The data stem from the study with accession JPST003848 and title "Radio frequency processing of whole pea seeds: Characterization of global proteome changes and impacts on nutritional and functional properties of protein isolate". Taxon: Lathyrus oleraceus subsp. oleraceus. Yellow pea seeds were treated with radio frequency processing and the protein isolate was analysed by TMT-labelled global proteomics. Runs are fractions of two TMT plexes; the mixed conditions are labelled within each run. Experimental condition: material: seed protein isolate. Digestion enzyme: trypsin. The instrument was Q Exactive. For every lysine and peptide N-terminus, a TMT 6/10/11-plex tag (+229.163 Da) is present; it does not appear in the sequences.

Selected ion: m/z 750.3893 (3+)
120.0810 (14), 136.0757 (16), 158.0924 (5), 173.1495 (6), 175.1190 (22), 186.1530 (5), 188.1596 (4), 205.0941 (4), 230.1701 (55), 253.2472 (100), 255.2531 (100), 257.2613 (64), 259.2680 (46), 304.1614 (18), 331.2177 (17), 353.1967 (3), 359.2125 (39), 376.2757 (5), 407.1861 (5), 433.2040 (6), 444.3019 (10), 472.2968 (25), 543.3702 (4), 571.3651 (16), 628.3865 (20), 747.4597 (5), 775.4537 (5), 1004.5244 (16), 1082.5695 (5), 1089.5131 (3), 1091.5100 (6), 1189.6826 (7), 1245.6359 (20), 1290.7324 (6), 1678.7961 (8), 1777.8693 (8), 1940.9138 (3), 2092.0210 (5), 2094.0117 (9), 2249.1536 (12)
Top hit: EIVGFNDYYKEEER
Estimated confidence: 0.99
Other possibilities: none
Modifications: only the fixed ones | Formula: C96[13C]8H155N21[15N]2O32 | Calculated mass: 2248.1418 Da | Share of listed intensity explained: 47% | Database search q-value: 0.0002 | Protein: Isocitrate lyase (KIW84_036285, A0A9D4Y472) | Organism: Pisum sativum | Observed mass: 2248.146 Da
Marked peaks:
230.1701,whole tag
359.2125,b1
472.2968,b2
175.1190,y1
628.3865,b4
1245.6359,y7
304.1614,y2
331.2177,a1
1004.5244,b7
136.0757,imm. Y
571.3651,b3
120.0810,imm. F
2249.1536,parent
444.3019,a2
1777.8693,y12
1678.7961,y11
433.2040,y3
747.4597,a5
1082.5695,y6
158.0924,y1-NH3
775.4537,b5
543.3702,a3